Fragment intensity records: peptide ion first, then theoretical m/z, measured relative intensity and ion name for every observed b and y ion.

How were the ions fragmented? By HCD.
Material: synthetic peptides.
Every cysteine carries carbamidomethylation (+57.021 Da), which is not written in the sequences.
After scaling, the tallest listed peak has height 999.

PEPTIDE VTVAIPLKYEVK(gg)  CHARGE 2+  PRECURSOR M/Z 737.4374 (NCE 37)
201.123 659 b2
261.156 559 y1
300.192 380 b3
360.224 380 y2
371.229 739 b4
489.267 40 y3
495.785 50 y7 2+
652.330 250 y4
780.425 310 y5
893.509 80 y6
985.608 20 b9
990.562 999 y7
1103.646 90 y8
1114.651 20 b10
1174.683 60 y9
1273.751 20 y10

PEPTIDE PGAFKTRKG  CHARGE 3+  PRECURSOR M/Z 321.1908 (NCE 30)
155.081 230 b2
204.134 110 y2
226.119 350 b3
231.145 30 y4 2+
295.193 120 y5 2+
360.235 150 y3
368.727 330 y6 2+
404.245 150 y7 2+
432.756 500 y8 2+
461.283 999 y4
589.378 639 y5
736.446 270 y6

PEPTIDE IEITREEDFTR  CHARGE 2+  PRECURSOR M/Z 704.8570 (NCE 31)
175.119 430 y1
243.134 290 b2
276.167 30 y2
356.218 30 b3
423.235 999 y3
527.252 50 y8 2+
538.262 120 y4
583.794 480 y9 2+
648.315 30 y10 2+
667.305 70 y5
742.409 30 b6
796.347 100 y6
871.452 90 b7
986.479 759 b8
1133.547 80 b9
1234.595 70 b10

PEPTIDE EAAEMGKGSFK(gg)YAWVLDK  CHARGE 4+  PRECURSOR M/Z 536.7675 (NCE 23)
147.113 80 y1
201.087 420 b2
237.650 130 y4 2+
262.140 170 y2
272.124 40 b3
330.689 260 y5 2+
366.208 100 y6 2+
375.224 769 y3
447.740 30 y7 2+
474.292 799 y4
519.280 80 y12 3+
538.288 529 y13 3+
568.809 80 y8 2+
581.968 999 y14 3+
624.982 320 y15 3+
642.343 120 y9 2+
648.661 589 y16 3+
660.372 719 y5
672.340 70 y17 3+
714.370 90 y11 2+
731.409 310 y6
806.928 140 y13 2+
872.448 160 y14 2+
894.472 250 y7

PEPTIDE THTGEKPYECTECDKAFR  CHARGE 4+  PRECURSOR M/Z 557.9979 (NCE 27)
175.119 40 y1
239.114 490 b2
261.163 30 y4 2+
322.187 20 y2
340.162 60 b3
376.190 10 b7 2+
393.224 70 y3
398.692 60 y6 2+
513.737 20 y8 2+
521.319 20 y4
525.890 220 y12 3+
526.226 220 b5
568.589 40 y13 3+
593.753 100 y9 2+
611.603 10 y14 3+
630.610 190 y15 3+
636.346 20 y5
654.321 40 b6
658.274 130 y10 2+
664.293 999 y16 3+
709.979 20 y17 3+
717.304 30 b12 2+
739.806 70 y11 2+
751.373 70 b7
788.332 230 y12 2+
796.377 40 y6
852.379 20 y13 2+
854.833 20 b14 2+
925.420 10 y7
1026.467 10 y8

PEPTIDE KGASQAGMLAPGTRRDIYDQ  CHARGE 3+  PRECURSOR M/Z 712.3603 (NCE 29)
147.076 333 y1
702.865 67 y12 2+
796.896 333 y14 2+
799.415 67 b16 2+
832.415 400 y15 2+
896.444 200 y16 2+
939.960 400 y17 2+
975.479 200 y18 2+
1003.989 999 y19 2+

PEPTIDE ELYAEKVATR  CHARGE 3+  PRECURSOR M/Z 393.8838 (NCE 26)
175.119 30 y1
223.640 10 y4 2+
243.134 30 b2
276.167 60 y2
287.687 150 y5 2+
347.204 320 y3
352.208 140 y6 2+
387.727 999 y7 2+
446.272 230 y4
469.259 959 y8 2+
525.801 50 y9 2+
574.367 110 y5
703.410 60 y6
774.447 20 y7

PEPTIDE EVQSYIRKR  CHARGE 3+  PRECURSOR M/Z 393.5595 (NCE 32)
175.119 421 y1
230.161 36 y3 2+
286.703 108 y4 2+
303.214 84 y2
368.235 193 y5 2+
411.751 999 y6 2+
475.780 951 y7 2+
525.314 96 y8 2+
572.399 24 y4
735.462 24 y5
822.494 24 y6

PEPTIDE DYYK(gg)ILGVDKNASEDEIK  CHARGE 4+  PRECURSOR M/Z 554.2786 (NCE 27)
147.113 90 y1
260.197 60 y2
279.098 110 b2
342.653 10 b4 2+
399.195 20 b5 2+
442.161 40 b3
473.244 20 y13 3+
504.266 20 y4
517.262 60 y9 2+
574.775 140 y10 2+
591.651 30 y15 3+
624.309 110 y11 2+
633.309 40 y5
646.006 240 y16 3+
652.820 999 y12 2+
684.299 110 b4
700.360 40 y17 3+
709.362 420 y13 2+
720.341 70 y6
765.904 90 y14 2+
791.378 70 y7
797.383 150 b5
905.421 90 y8

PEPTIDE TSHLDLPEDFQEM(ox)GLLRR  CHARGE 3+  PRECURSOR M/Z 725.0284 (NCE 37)
175.119 565 y1
189.087 39 b2
220.119 118 b4 2+
307.708 39 y5 2+
326.146 999 b3
331.220 26 y2
381.226 66 y6 2+
439.230 145 b4
554.257 381 b5
583.311 447 y9 2+
614.410 92 y5
640.824 79 y10 2+
667.341 184 b6
705.346 66 y11 2+
753.872 302 y12 2+
761.445 53 y6
810.414 421 y13 2+
867.928 276 y14 2+
890.488 13 y7
924.470 197 y15 2+
1008.463 39 b9

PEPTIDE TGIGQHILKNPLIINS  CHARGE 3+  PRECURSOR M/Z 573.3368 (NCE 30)
106.050 180 y1
159.076 140 b2
220.093 480 y2
272.160 60 b3
329.182 50 b4
333.177 120 y3
446.261 30 y4
474.785 30 b9 2+
531.806 90 b10 2+
580.333 120 b11 2+
594.299 100 b6
636.875 679 b12 2+
693.417 999 b13 2+
707.383 110 b7
723.925 30 y13 2+
749.959 260 b14 2+
780.467 30 y14 2+
806.980 30 b15 2+
808.978 40 y15 2+
820.468 190 b8
948.562 60 b9
1011.620 20 y9
1062.605 80 b10
1272.742 20 b12

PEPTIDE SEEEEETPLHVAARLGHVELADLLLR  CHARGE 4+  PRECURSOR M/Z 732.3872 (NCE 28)
175.119 100 y1
217.082 999 b2
288.203 20 y2
346.124 260 b3
401.287 30 y3
475.167 100 b4
514.371 150 y4
589.848 20 y10 2+
604.210 30 b5
628.371 160 y17 3+
629.398 90 y5
666.065 40 y18 3+
698.416 480 y19 3+
700.435 100 y6
705.343 40 b19 3+
732.099 450 y20 3+
775.113 300 y21 3+
788.470 50 y14 2+
818.127 509 y22 3+
823.989 290 y15 2+
861.141 589 y23 3+
873.523 240 y16 2+
904.156 829 y24 3+
942.052 150 y17 2+
942.562 310 y8
947.170 20 y25 3+
998.594 40 y18 2+
1041.630 30 y9
1047.121 260 y19 2+
1097.645 40 y20 2+
1162.166 20 y21 2+
1226.687 20 y22 2+
1235.711 10 y11

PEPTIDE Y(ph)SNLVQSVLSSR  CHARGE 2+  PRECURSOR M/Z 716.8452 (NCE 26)
175.119 30 y1
262.151 80 y2
331.069 200 b2
349.183 270 y3
438.251 10 y8 2+
445.112 160 b3
462.267 310 y4
551.814 40 y10 2+
558.196 549 b4
561.336 100 y5
595.330 10 y11 2+
648.367 410 y6
657.264 250 b5
776.426 999 y7
785.323 70 b6
872.355 30 b7
875.495 649 y8
971.423 30 b8
988.579 150 y9
1084.507 30 b9
1102.621 50 y10